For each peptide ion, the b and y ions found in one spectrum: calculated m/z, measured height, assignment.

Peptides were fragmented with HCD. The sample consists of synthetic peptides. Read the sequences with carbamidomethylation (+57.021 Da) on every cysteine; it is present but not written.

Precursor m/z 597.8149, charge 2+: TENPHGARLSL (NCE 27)
* 110.071		20 [imm. H]
* 132.102		30 [y1]
* 219.134		40 [y2]
* 231.098		509 [b2]
* 345.140		300 [b3]
* 377.222		769 [y7^2+]
* 425.748		919 [y8^2+]
* 432.210		60 [b8^2+]
* 442.193		40 [b4]
* 482.770		689 [y9^2+]
* 488.319		70 [y4]
* 488.752		130 [b9^2+]
* 532.268		240 [b10^2+]
* 547.291		150 [y10^2+]
* 559.356		70 [y5]
* 579.252		180 [b5]
* 616.378		669 [y6]
* 636.274		50 [b6]
* 707.311		40 [b7]
* 753.437		280 [y7]
* 850.489		999 [y8]
* 863.412		30 [b8]
* 964.532		280 [y9]
* 976.496		20 [b9]

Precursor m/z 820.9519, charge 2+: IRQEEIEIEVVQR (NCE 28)
* 175.119		999 [y1]
* 270.192		520 [b2]
* 303.178		183 [y2]
* 385.214		225 [b6^2+]
* 398.251		56 [b3]
* 402.246		183 [y3]
* 501.314		915 [y4]
* 527.294		506 [b4]
* 570.798		338 [b9^2+]
* 620.333		155 [b10^2+]
* 630.357		267 [y5]
* 656.336		520 [b5]
* 743.441		732 [y6]
* 764.410		239 [y12^2+]
* 769.420		155 [b6]
* 872.484		563 [y7]
* 898.463		661 [b7]
* 985.568		661 [y8]
* 1011.547		225 [b8]
* 1114.610		605 [y9]
* 1140.589		985 [b9]
* 1239.658		450 [b10]
* 1243.653		310 [y10]
* 1338.726		394 [b11]
* 1371.711		802 [y11]
* 1466.785		506 [b12]

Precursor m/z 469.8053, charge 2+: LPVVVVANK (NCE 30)
* 147.113		40 [y1]
* 211.144		190 [b2]
* 261.156		90 [y2]
* 310.213		80 [b3]
* 332.193		140 [y3]
* 409.281		50 [b4]
* 413.263		999 [y8^2+]
* 431.261		160 [y4]
* 508.349		30 [b5]
* 530.330		310 [y5]
* 629.398		699 [y6]
* 728.466		410 [y7]
* 825.519		200 [y8]

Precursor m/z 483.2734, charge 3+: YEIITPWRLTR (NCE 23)
* 293.113		270 [b2]
* 406.197		40 [b3]
* 414.746		30 [y6^2+]
* 465.269		110 [y7^2+]
* 521.811		320 [y8^2+]
* 578.353		999 [y9^2+]
* 642.875		210 [y10^2+]

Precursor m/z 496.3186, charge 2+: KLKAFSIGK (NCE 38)
* 147.113		378 [y1]
* 204.134		999 [y2]
* 242.186		216 [b2]
* 317.218		243 [y3]
* 370.281		54 [b3]
* 375.729		54 [y7^2+]
* 404.250		378 [y4]
* 551.319		324 [y5]
* 588.387		27 [b5]
* 622.356		567 [y6]
* 675.419		108 [b6]
* 750.451		594 [y7]
* 788.503		54 [b7]
* 845.524		54 [b8]
* 863.535		297 [y8]

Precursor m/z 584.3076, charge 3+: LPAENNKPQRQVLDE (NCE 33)
* 148.060		431 [y1]
* 211.144		250 [b2]
* 263.087		568 [y2]
* 282.181		68 [b3]
* 376.171		68 [y3]
* 411.224		45 [b4]
* 492.759		136 [y8^2+]
* 525.267		45 [b5]
* 556.807		45 [y9^2+]
* 613.828		45 [y10^2+]
* 638.841		45 [b11^2+]
* 670.849		182 [y11^2+]
* 688.376		431 [b12^2+]
* 735.371		386 [y12^2+]
* 744.918		45 [b13^2+]
* 759.400		68 [y6]
* 770.889		999 [y13^2+]
* 802.431		68 [b14^2+]
* 819.416		704 [y14^2+]
* 887.458		45 [y7]
* 984.511		681 [y8]
* 1112.606		23 [y9]
* 1226.649		23 [y10]

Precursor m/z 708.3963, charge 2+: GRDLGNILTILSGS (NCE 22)
* 106.050		18 [y1]
* 163.071		70 [y2]
* 250.103		438 [y3]
* 363.187		771 [y4]
* 420.240		35 [b8^2+]
* 442.241		35 [b4]
* 470.764		245 [b9^2+]
* 476.271		245 [y5]
* 527.306		789 [b10^2+]
* 577.319		280 [y6]
* 583.848		999 [b11^2+]
* 613.305		35 [b6]
* 627.364		859 [b12^2+]
* 655.875		158 [b13^2+]
* 690.403		263 [y7]
* 726.389		280 [b7]
* 803.487		18 [y8]
* 839.473		438 [b8]
* 940.521		386 [b9]
* 1053.605		894 [b10]
* 1166.689		473 [b11]
* 1253.721		35 [b12]